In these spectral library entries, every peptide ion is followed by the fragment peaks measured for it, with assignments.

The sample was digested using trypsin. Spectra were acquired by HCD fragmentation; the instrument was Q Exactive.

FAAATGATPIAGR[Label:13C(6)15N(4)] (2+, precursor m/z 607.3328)
(120.081,100) <immonium F>;
(219.113,81) <b2>;
(290.150,64) <b3>;
(752.430,62) <y8>;
(853.476,59) <y9>;
(191.118,45) <a2>;
(523.324,42) <y5>;
(239.096,34);
(924.512,28) <y10>;
(995.552,26) <y11>;
(225.044,25);
(624.370,19) <y6>;
(185.165,19);
(695.402,17) <y7>;
(167.056,16);
(143.082,14) <int. AA>;
(201.124,14);
(273.963,13);
(178.054,13);
(129.103,13);
(299.063,8);
(110.072,7);
(427.703,6);
(136.076,6);
(245.131,6);
(751.419,6);
(489.275,6) <y11-H2O++>;
(200.103,5);
(391.199,5);
(230.112,5) <int. ATG>;
(185.128,5) <y1>;
(529.709,5);
(244.130,5) <int. AAT>;
(159.076,5) <int. TG>;
(156.077,5);
(313.186,5) <y3>;
(425.701,4);
(444.230,4) <b5-H2O>;
(333.192,4);
(221.085,4);
(316.166,4);
(213.161,4);
(214.119,4) <int. AAA>
Match probability: 99%

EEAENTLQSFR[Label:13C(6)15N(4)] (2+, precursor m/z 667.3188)
(200.103,100);
(136.076,66);
(875.468,46) <y7>;
(185.128,41) <y1>;
(256.165,37);
(359.028,36);
(547.286,30) <y4>;
(872.421,30);
(183.077,29);
(419.229,28) <y3>;
(231.098,25) <a2>;
(241.082,25) <b2-H2O>;
(265.120,25);
(299.960,24);
(102.056,23) <a1>;
(660.371,23) <y5>;
(120.081,23) <immonium F>;
(1019.496,23);
(853.488,22);
(178.054,22);
(201.087,22);
(259.094,14) <b2>;
(110.072,13);
(293.115,13);
(297.964,13);
(176.021,13);
(1075.538,12) <y9>;
(312.120,10) <b3-H2O>;
(244.094,10);
(607.318,10);
(370.207,9);
(175.120,9);
(638.249,9);
(213.087,9);
(216.099,9);
(393.247,8);
(215.139,8);
(800.377,8);
(167.055,8);
(531.270,8);
(432.083,7);
(243.134,7);
(198.088,7);
(195.078,7);
(129.103,7)
Match probability: 99%

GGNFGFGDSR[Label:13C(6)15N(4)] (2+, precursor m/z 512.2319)
(272.160,100) <y2>;
(648.299,66) <y6>;
(120.081,51) <immonium F>;
(229.094,44) <b3>;
(444.208,32) <y4>;
(129.103,28);
(309.131,26);
(591.277,24) <y5>;
(115.051,22) <b2>;
(136.076,19);
(185.128,16) <y1>;
(795.370,15) <y7>;
(331.141,14);
(234.124,14) <int. NF-CO>;
(214.155,12);
(175.120,10);
(348.167,10) <a4>;
(137.117,10);
(101.072,10);
(130.087,9);
(110.072,9);
(172.072,9) <int. GN>;
(226.051,9);
(271.158,8);
(217.098,8);
(147.113,8);
(647.294,8);
(784.417,7);
(274.119,6);
(157.134,6);
(359.136,6) <b4-NH3>;
(388.163,6);
(254.136,6);
(295.116,5);
(286.118,5);
(201.123,5);
(158.092,5);
(343.140,5);
(376.161,5) <b4>;
(143.118,5);
(383.206,5);
(262.119,5) <int. NF>;
(314.115,5);
(102.056,5);
(200.140,5);
(242.150,3);
(257.092,3);
(387.185,3) <y3>;
(205.097,3) <int. FG>;
(130.065,3);
(155.128,3);
(171.077,3);
(244.167,3);
(177.103,3) <int. FG-CO>;
(141.103,3);
(178.054,3);
(371.135,3);
(257.160,3);
(120.095,3);
(416.154,2) <b5-NH3>;
(535.232,2);
(247.109,2);
(197.129,2);
(199.181,2)
Match probability: 99%